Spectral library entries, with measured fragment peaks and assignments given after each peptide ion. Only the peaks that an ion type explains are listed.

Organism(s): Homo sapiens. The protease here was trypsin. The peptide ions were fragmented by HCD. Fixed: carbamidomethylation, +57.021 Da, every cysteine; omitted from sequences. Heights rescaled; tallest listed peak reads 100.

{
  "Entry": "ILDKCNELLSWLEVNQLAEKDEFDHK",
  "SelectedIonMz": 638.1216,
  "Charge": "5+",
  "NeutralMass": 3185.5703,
  "peak_list": [[102.0551,17,"imm(E)"],[110.0713,15,"imm(H)"],[120.0806,10,"imm(F)"],[129.1019,17,"y1-H2O"],[147.1122,7,"y1"],[159.0911,100,"imm(W)"],[199.1798,33,"a2"],[201.1226,8,"internal LS"],[227.1745,18,"b2"],[243.1078,13,"internal NQ"],[243.1332,12,"internal EL"],[246.1227,15,"internal SW-CO"],[266.1603,13,"y2-H2O"],[274.1178,20,"internal SW"],[284.1711,40,"y2"],[437.2090,10,"b7^2"],[493.7511,7,"b8^2"],[559.7581,13,"y9^2"],[616.3010,13,"y10^2"],[671.8198,8,"y11-NH3^2"],[728.8403,8,"y12-NH3^2"],[737.3496,24,"y12^2"],[778.3691,8,"y13-NH3^2"],[786.8843,27,"y13^2"],[790.3326,8,"y6"],[842.3997,14,"y14-H2O^2"],[842.8988,16,"y14-NH3^2"],[851.4048,32,"y14^2"],[873.4107,21,"b7"],[907.9470,17,"y15^2"],[918.4262,7,"y7"],[986.4935,16,"b8"],[1047.4724,7,"y8"],[1118.5082,13,"y9"],[1168.6023,8,"b10-H2O"],[1186.6108,10,"b10"]]
}
ID confidence: very high